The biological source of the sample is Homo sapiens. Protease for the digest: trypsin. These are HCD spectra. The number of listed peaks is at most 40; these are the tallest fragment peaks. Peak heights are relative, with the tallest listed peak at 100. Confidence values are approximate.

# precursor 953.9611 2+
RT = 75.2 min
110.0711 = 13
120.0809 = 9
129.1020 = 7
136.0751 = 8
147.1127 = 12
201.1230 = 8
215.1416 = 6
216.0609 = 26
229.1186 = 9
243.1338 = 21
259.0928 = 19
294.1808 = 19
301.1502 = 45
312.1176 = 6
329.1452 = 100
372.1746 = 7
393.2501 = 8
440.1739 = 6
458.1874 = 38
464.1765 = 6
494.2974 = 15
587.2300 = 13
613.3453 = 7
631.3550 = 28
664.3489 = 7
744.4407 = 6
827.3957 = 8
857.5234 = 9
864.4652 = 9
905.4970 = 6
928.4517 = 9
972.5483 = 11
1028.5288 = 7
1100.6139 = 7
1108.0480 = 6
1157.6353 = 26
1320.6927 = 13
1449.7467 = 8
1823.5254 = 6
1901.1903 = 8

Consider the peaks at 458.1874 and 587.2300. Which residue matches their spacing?
The step is 129.0426; glutamate (E) has residue mass 129.0426 and matches it.

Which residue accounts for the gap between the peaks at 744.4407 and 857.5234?
They sit 113.0827 apart, and that matches leucine or isoleucine (L/I) (residue mass 113.0841).

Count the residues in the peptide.
It has 16 residues.

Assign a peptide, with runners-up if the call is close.
[Carbamyl]-GDLEEYGQDLLHTVFK - 99%

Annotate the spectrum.
immonium H 110.0711, immonium F 120.0809, y1-H2O 129.1020, immonium Y 136.0751, y1 147.1127, int(TV) 201.1230, b2 216.0609, int(DL) 229.1186, int(LE) 243.1338, int(EE) 259.0928, y2 294.1808, a3 301.1502, b3 329.1452, int(LEE) 372.1746, y3 393.2501, b4-H2O 440.1739, b4 458.1874, int(YGQD) 464.1765, y4 494.2974, b5 587.2300, y5-H2O 613.3453, y5 631.3550, y6 744.4407, y7 857.5234, y8 972.5483, y9 1100.6139, y10 1157.6353, y11 1320.6927, y12 1449.7467

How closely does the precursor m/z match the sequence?
Theoretical m/z = 953.9627, thus error = -1.7 ppm.

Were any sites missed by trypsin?
None were missed.

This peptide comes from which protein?
Nicotinamide phosphoribosyltransferase (NAMPT, P43490), residues 448 to 463.

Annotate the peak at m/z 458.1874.
m/z 458.1874 is identified as b4, representing the first 4 residues (GDLE), charge 1+.